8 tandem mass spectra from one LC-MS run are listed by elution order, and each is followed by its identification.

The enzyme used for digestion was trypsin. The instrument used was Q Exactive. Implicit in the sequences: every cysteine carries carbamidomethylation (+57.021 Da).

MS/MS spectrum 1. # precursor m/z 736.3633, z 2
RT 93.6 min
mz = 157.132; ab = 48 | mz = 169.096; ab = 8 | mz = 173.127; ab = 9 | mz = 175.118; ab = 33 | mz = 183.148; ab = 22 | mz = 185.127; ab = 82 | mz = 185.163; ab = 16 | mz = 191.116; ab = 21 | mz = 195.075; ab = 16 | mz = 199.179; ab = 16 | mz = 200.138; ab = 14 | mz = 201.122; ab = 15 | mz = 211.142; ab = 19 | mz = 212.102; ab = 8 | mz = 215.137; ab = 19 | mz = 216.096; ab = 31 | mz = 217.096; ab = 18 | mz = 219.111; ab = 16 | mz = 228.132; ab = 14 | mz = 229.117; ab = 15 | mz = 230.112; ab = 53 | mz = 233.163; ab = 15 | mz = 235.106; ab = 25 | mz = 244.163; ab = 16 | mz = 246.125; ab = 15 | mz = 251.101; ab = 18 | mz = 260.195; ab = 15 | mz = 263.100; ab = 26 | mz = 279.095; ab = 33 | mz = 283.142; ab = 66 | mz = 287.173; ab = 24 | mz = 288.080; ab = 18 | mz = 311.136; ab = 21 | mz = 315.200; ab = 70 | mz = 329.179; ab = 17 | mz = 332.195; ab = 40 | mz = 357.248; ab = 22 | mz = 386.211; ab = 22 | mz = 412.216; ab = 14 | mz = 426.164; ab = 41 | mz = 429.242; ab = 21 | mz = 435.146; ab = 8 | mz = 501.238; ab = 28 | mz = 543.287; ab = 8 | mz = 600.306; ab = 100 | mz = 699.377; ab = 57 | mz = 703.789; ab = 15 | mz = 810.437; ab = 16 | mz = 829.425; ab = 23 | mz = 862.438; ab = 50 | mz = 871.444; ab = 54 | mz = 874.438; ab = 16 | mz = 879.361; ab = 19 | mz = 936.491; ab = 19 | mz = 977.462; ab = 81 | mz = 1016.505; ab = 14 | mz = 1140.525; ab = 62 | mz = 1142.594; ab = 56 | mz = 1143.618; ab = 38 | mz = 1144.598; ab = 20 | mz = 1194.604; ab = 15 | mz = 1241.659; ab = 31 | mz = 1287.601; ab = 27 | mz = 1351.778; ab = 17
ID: LAFYDYVGNNPAK
ID confidence: confident
Modified residues: none; Molecular formula: C69H98N16O20
Peak identities:
* 315.20 = y3
* 429.24 = y4
* 543.29 = y5
* 600.31 = y6
* 699.38 = y7
* 862.44 = y8
* 977.46 = y9
* 1140.53 = y10
* 1287.60 = y11
* 185.13 = b2
* 332.20 = b3
* 200.14 = y2-H2O
* 201.12 = y2-NH3
* 412.22 = y4-NH3
* 157.13 = a2
* 426.16 = internal-FYD

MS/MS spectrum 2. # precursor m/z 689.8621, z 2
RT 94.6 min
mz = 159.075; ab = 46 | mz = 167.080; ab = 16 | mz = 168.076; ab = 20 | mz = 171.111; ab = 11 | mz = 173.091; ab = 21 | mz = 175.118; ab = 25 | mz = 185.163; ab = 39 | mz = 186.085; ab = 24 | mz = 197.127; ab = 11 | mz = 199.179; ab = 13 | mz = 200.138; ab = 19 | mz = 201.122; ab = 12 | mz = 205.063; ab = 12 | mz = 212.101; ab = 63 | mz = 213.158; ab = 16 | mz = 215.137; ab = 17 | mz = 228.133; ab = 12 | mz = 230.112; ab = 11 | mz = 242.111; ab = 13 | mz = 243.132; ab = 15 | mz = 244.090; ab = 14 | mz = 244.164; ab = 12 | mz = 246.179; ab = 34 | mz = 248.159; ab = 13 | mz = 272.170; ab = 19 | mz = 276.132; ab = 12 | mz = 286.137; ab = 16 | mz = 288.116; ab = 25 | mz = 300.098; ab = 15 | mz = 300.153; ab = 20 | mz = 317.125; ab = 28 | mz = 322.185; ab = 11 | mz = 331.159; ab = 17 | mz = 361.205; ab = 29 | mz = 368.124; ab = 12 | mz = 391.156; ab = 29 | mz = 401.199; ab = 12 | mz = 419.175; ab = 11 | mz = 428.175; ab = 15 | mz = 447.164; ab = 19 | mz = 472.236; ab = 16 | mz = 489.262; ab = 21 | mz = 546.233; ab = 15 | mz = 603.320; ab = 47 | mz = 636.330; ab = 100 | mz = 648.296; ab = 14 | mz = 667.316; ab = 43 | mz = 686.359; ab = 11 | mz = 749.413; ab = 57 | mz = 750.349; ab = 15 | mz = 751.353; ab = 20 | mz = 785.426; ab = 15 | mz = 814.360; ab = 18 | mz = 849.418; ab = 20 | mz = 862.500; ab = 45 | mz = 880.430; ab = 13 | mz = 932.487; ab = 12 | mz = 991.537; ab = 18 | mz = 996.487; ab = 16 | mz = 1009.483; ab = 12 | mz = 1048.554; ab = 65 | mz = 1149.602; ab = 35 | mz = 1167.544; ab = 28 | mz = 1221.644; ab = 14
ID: ASATGELIFQDVK
ID confidence: confident
Modified residues: none; Molecular formula: C61H99N15O21
Peak identities:
* 246.18 = y2
* 361.21 = y3
* 489.26 = y4
* 636.33 = y5
* 749.41 = y6
* 862.50 = y7
* 991.54 = y8
* 1048.55 = y9
* 1149.60 = y10
* 159.08 = b2
* 230.11 = b3
* 331.16 = b4
* 472.24 = y4-NH3
* 212.10 = b3-H2O
* 288.12 = internal-TGE
* 300.15 = internal-GEL
* 391.16 = internal-FQD
* 401.20 = internal-TGEL

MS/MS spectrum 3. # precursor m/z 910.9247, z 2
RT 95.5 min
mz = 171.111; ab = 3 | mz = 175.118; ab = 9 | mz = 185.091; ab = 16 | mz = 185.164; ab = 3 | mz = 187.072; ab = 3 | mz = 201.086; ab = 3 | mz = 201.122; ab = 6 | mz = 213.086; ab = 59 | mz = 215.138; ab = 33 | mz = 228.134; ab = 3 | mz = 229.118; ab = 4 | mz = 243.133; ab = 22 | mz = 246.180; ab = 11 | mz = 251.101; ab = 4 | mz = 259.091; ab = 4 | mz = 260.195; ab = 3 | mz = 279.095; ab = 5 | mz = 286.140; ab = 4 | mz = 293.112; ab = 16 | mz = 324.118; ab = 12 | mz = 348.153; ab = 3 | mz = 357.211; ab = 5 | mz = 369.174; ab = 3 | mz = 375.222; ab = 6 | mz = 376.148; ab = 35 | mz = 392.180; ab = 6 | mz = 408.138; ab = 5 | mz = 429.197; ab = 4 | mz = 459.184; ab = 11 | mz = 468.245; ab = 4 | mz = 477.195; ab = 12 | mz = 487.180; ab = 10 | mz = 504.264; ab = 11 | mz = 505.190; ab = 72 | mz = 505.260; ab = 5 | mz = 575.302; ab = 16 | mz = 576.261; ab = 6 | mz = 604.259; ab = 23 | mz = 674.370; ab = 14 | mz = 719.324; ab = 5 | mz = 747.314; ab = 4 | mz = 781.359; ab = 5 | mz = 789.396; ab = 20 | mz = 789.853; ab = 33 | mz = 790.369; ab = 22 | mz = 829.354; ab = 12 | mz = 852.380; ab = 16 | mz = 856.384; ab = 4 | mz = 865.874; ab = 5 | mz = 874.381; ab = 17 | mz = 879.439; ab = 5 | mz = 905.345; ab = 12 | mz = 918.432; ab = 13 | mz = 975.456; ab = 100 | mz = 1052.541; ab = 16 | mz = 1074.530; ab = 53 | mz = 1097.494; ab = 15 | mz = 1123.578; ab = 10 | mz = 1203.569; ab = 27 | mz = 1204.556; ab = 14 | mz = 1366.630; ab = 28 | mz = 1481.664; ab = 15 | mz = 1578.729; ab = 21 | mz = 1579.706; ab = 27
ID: IEPDYEVGEDVAEEVK
ID confidence: confident
Modified residues: none; Molecular formula: C79H121N17O32
Peak identities:
* 246.18 = y2
* 375.22 = y3
* 504.26 = y4
* 575.30 = y5
* 674.37 = y6
* 789.40 = y7
* 918.43 = y8
* 975.46 = y9
* 1074.53 = y10
* 1203.57 = y11
* 1366.63 = y12
* 1481.66 = y13
* 789.85 = y14²⁺
* 243.13 = b2
* 747.31 = b6
* 357.21 = y3-H2O
* 215.14 = a2
* 719.32 = a6
* 171.11 = internal-VA
* 185.09 = internal-PD-CO
* 187.07 = internal-GE
* 201.09 = internal-AE
* 201.12 = internal-EV-CO
* 213.09 = internal-PD
* 229.12 = internal-EV
* 251.10 = internal-DY-CO
* 259.09 = internal-EE
* 279.10 = internal-DY
* 286.14 = internal-EVG
* 293.11 = internal-YE
* 376.15 = internal-PDY
* 392.18 = internal-YEV
* 408.14 = internal-DYE
* 429.20 = internal-VAEE
* 505.19 = internal-EPDY
* 604.26 = internal-PDYEV

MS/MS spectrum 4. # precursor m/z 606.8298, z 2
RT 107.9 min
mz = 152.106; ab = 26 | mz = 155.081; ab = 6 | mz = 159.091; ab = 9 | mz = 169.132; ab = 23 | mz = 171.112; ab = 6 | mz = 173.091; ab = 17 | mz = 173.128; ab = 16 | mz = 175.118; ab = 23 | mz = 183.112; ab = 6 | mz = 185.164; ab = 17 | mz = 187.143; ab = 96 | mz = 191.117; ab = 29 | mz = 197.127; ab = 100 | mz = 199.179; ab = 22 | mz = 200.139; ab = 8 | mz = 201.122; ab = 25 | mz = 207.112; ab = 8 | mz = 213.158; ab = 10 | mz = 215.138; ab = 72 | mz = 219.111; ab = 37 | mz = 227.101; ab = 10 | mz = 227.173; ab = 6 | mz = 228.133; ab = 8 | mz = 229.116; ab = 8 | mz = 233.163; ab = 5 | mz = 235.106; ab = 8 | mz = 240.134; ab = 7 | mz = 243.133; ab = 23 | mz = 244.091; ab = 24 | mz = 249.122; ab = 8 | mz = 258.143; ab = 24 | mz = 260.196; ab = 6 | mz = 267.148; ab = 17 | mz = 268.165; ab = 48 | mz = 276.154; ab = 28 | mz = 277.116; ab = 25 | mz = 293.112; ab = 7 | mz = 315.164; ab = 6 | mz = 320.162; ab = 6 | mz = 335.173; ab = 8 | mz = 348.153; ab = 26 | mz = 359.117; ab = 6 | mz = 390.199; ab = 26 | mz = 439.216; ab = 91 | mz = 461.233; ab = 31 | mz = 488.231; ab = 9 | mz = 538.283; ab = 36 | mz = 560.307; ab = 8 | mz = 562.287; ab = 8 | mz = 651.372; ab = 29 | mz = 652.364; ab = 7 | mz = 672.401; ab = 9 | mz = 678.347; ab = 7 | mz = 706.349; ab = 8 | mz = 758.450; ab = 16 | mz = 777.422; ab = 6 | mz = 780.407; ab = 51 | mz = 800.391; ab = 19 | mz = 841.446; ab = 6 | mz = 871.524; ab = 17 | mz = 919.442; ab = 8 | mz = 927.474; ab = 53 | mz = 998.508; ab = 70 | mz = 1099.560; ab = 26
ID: LTAFELVYEK
ID confidence: confident
Modified residues: none; Molecular formula: C58H89N11O17
Peak identities:
* 276.15 = y2
* 439.22 = y3
* 538.28 = y4
* 651.37 = y5
* 780.41 = y6
* 927.47 = y7
* 998.51 = y8
* 1099.56 = y9
* 215.14 = b2
* 562.29 = b5
* 258.14 = y2-H2O
* 197.13 = b2-H2O
* 268.17 = b3-H2O
* 187.14 = a2
* 155.08 = internal-TA-H2O
* 173.09 = internal-TA
* 185.16 = internal-LV-CO
* 191.12 = internal-AF-CO
* 213.16 = internal-LV
* 219.11 = internal-AF
* 243.13 = internal-EL
* 249.12 = internal-FE-CO
* 277.12 = internal-FE
* 293.11 = internal-YE
* 348.15 = internal-AFE
* 390.20 = internal-FEL
* 461.23 = internal-AFEL

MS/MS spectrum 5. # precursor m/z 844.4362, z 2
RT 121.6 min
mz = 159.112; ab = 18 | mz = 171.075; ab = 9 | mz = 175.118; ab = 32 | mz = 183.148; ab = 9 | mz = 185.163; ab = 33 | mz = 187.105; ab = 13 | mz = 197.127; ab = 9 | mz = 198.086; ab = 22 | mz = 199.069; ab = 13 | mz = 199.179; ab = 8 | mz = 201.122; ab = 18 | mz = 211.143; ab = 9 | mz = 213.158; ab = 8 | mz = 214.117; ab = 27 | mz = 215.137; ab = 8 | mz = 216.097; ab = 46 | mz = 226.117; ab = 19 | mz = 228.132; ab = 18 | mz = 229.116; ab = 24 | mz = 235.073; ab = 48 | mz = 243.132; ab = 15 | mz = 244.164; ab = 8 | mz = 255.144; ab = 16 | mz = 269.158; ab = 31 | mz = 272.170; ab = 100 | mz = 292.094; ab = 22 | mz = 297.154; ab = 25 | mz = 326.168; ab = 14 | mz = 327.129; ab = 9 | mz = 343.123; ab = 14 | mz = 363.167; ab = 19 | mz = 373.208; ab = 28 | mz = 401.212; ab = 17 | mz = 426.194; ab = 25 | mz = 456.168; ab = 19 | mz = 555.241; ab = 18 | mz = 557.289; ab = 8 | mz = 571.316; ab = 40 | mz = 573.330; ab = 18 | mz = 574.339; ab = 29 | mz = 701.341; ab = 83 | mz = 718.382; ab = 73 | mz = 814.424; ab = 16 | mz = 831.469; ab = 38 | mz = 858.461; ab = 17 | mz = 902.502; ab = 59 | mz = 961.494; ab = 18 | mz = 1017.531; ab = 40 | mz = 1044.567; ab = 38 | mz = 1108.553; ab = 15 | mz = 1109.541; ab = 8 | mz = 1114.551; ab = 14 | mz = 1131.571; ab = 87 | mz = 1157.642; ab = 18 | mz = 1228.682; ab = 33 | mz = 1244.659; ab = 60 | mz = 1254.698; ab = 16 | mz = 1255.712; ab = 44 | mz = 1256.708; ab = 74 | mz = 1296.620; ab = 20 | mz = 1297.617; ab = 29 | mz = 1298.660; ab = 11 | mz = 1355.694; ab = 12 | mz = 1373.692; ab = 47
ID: AGSVELNDAIFGLEPR
ID confidence: confident
Modified residues: none; Molecular formula: C74H118N20O25
Peak identities:
* 175.12 = y1
* 272.17 = y2
* 401.21 = y3
* 571.32 = y5
* 718.38 = y6
* 831.47 = y7
* 902.50 = y8
* 1017.53 = y9
* 1131.57 = y10
* 1244.66 = y11
* 1373.69 = y12
* 216.10 = b3
* 557.29 = b6
* 255.14 = y2-NH3
* 1114.55 = y10-NH3
* 1355.69 = y12-H2O
* 198.09 = b3-H2O
* 297.15 = b4-H2O
* 426.19 = b5-H2O
* 159.11 = internal-SV-CO
* 187.11 = internal-SV
* 201.12 = internal-VE-CO
* 215.14 = internal-EL-CO
* 228.13 = internal-LN
* 229.12 = internal-VE
* 243.13 = internal-EL

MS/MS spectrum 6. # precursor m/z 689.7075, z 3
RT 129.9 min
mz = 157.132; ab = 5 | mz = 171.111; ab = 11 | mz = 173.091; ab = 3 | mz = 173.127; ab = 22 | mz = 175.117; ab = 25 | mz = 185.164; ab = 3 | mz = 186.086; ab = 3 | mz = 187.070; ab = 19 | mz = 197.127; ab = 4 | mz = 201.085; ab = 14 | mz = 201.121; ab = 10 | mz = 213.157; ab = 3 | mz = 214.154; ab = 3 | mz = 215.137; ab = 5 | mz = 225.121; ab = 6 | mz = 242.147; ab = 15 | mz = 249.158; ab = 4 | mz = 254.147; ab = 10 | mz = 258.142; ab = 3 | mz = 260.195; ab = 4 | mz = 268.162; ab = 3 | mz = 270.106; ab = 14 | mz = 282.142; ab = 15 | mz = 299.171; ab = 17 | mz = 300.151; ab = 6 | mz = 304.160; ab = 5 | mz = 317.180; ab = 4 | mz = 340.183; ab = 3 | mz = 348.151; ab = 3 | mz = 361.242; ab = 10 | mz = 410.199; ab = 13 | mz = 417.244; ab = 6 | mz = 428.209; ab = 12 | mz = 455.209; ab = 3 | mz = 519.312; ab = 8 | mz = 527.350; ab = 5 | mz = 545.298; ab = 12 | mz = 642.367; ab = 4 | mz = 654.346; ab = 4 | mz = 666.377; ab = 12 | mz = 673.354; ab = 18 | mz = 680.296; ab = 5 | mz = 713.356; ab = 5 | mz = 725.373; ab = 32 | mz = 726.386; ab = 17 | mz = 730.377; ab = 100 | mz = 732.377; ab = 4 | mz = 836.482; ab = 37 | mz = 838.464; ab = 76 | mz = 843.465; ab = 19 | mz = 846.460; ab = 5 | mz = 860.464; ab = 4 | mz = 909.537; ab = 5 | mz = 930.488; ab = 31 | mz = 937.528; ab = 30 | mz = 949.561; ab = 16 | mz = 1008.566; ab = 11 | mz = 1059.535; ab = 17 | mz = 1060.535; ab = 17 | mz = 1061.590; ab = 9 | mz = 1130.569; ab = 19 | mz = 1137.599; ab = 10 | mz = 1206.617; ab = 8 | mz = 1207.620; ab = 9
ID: KPELDAALVAESIGQQLER
ID confidence: confident
Modified residues: none; Molecular formula: C89H151N25O31
Peak identities:
* 175.12 = y1
* 304.16 = y2
* 417.24 = y3
* 545.30 = y4
* 673.35 = y5
* 730.38 = y6
* 843.47 = y7
* 930.49 = y8
* 1059.54 = y9
* 1130.57 = y10
* 654.35 = b6
* 725.37 = b7
* 838.46 = b8
* 937.53 = b9
* 1008.57 = b10
* 1137.60 = b11
* 713.36 = y6-NH3
* 1206.62 = b12-H2O
* 1207.62 = b12-NH3
* 909.54 = a9
* 171.11 = internal-VA
* 173.09 = internal-AE-CO
* 173.13 = internal-SI-CO
* 185.16 = internal-LV-CO
* 186.09 = internal-GQ
* 187.07 = internal-DA
* 201.09 = internal-AE
* 201.12 = internal-SI
* 213.16 = internal-LV
* 214.15 = internal-QL-CO
* 242.15 = internal-QL
* 258.14 = internal-SIG
* 299.17 = internal-IGQ
* 300.15 = internal-LDA
* 340.18 = internal-PEL
* 455.21 = internal-PELD
* 1060.54 = y9 M+1

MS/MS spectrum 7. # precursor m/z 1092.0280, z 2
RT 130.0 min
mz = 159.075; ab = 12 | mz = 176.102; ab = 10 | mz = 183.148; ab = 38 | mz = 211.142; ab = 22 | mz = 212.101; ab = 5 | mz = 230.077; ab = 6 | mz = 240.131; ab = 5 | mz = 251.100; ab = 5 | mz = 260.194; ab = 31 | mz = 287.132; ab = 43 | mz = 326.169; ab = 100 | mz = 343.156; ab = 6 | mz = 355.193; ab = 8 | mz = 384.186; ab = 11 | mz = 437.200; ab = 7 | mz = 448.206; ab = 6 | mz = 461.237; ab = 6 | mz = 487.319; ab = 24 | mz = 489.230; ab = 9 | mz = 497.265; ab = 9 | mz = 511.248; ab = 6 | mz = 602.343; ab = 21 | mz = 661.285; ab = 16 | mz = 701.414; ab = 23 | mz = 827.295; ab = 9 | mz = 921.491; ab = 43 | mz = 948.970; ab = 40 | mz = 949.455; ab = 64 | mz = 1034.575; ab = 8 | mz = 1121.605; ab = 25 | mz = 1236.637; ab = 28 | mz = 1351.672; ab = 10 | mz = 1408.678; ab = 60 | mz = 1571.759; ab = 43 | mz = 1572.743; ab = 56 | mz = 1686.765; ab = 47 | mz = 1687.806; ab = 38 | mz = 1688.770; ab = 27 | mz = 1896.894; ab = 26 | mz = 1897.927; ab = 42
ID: TGQPLDYGDDSLGYVDNILK
ID confidence: confident
Modified residues: none; Molecular formula: C96H147N23O35
Peak identities:
* 260.19 = y2
* 487.32 = y4
* 602.34 = y5
* 701.41 = y6
* 921.49 = y8
* 1034.58 = y9
* 1121.61 = y10
* 1236.64 = y11
* 1351.67 = y12
* 1408.68 = y13
* 1571.76 = y14
* 1686.77 = y15
* 1896.89 = y17
* 948.97 = y17²⁺
* 159.08 = b2
* 287.13 = b3
* 384.19 = b4
* 497.27 = b5
* 183.15 = internal-PL-CO
* 211.14 = internal-PL
* 230.08 = internal-DN
* 326.17 = internal-PLD
* 343.16 = internal-DNI
* 489.23 = internal-PLDY

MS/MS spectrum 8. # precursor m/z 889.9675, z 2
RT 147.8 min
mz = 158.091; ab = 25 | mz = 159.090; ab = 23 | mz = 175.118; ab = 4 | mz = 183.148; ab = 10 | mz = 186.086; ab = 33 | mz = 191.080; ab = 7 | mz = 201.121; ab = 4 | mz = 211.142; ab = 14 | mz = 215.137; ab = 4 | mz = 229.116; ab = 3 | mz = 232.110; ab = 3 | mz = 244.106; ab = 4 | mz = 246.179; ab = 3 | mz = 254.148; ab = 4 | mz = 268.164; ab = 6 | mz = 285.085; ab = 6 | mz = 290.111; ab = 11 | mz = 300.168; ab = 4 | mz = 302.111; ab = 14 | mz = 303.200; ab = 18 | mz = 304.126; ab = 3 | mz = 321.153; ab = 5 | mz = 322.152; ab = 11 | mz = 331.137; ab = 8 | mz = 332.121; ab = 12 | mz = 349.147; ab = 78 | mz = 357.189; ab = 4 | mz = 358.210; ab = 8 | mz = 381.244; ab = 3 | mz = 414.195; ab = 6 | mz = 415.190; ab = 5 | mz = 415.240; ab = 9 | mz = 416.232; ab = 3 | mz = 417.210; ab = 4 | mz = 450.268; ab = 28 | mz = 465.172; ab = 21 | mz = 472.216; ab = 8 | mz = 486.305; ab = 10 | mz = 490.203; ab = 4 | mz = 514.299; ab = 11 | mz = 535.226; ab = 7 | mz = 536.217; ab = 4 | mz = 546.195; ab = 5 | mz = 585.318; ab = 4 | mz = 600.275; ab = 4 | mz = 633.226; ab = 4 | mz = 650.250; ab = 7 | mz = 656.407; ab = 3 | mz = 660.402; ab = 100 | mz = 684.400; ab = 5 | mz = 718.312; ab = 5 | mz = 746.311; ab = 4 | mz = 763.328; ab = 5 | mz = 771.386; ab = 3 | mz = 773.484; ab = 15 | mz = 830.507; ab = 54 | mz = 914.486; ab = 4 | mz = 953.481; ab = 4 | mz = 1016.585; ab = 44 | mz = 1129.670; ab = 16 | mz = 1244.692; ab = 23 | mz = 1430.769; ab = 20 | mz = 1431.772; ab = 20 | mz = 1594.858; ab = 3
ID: NAYWDLWGLPLFGVK
ID confidence: confident
Modified residues: none; Molecular formula: C89H123N19O20
Peak identities:
* 246.18 = y2
* 303.20 = y3
* 450.27 = y4
* 660.40 = y6
* 773.48 = y7
* 830.51 = y8
* 1016.59 = y9
* 1129.67 = y10
* 1244.69 = y11
* 1430.77 = y12
* 186.09 = b2
* 349.15 = b3
* 535.23 = b4
* 650.25 = b5
* 763.33 = b6
* 331.14 = b3-H2O
* 332.12 = b3-NH3
* 633.23 = b5-NH3
* 746.31 = b6-NH3
* 158.09 = a2
* 321.15 = a3
* 183.15 = internal-LP-CO
* 201.12 = internal-DL-CO
* 211.14 = internal-LP
* 229.12 = internal-DL
* 244.11 = internal-WG
* 268.16 = internal-GLP
* 300.17 = internal-LW
* 302.11 = internal-WD
* 357.19 = internal-LWG
* 358.21 = internal-PLF
* 381.24 = internal-GLPL
* 465.17 = internal-YWD
* 472.22 = internal-DLWG
* 514.30 = internal-PLFGV
* 159.09 = Imm-W
* 1431.77 = y12 M+1